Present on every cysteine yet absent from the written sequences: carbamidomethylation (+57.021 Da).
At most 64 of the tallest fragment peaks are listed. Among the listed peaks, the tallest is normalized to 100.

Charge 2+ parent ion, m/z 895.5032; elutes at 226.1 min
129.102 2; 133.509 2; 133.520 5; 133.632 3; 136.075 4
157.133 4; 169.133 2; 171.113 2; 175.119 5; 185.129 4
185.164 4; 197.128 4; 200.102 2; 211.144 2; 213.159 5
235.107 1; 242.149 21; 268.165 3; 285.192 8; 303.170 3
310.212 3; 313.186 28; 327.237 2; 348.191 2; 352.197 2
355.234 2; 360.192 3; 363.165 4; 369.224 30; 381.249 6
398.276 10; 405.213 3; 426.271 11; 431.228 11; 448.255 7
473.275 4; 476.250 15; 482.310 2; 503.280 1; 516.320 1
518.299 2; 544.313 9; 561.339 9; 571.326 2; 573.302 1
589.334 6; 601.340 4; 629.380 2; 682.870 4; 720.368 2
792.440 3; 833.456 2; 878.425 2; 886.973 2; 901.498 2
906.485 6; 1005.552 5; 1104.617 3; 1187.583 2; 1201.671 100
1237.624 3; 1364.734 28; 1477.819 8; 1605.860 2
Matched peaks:
| m/z | ion |
|---|---|
| 175.119 | y(1) |
| 369.224 | y(3) |
| 482.310 | y(4) |
| 629.380 | y(5) |
| 792.440 | y(6) |
| 906.485 | y(7) |
| 1005.552 | y(8) |
| 503.280 | y(8)(2+) |
| 1104.617 | y(9) |
| 1201.671 | y(10) |
| 601.340 | y(10)(2+) |
| 1364.734 | y(11) |
| 682.870 | y(11)(2+) |
| 1477.819 | y(12) |
| 185.129 | b(2) |
| 242.149 | b(3) |
| 313.186 | b(4) |
| 426.271 | b(5) |
| 589.334 | b(6) |
| 352.197 | y(3)-NH3 |
| 571.326 | b(6)-H2O |
| 157.133 | a(2) |
| 285.192 | a(4) |
| 398.276 | a(5) |
| 561.339 | a(6) |
| 169.133 | int. PV-CO |
| 171.113 | int. LG |
| 197.128 | int. PV |
| 211.144 | int. IP |
| 348.191 | int. ALY |
| 355.234 | int. LGAL |
| 360.192 | int. YPV |
| 405.213 | int. GALY |
| 473.275 | int. LYPV |
| 476.250 | int. VVNY |
| 573.302 | int. PVVNY |
| 720.368 | int. PVVNYF |
| 136.075 | imm(Y) |
Call: ALGALYPVVNYFIPPR - 99%
Chemical formula: C88H132N20O20
Precursor mass error: -0.5 ppm
Matched intensity: 80%
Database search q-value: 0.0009
Precursor neutral mass: 1788.992 Da
Termini: one end was not made by the enzyme
Order not fixed by the main ion series: A1-L2

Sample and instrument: Recorded for this sample: organism: Synechococcus; treatment: cyanophage infection. Proteins were cut into peptides with trypsin. The instrument was Q Exactive, and the fragmentation method was HCD.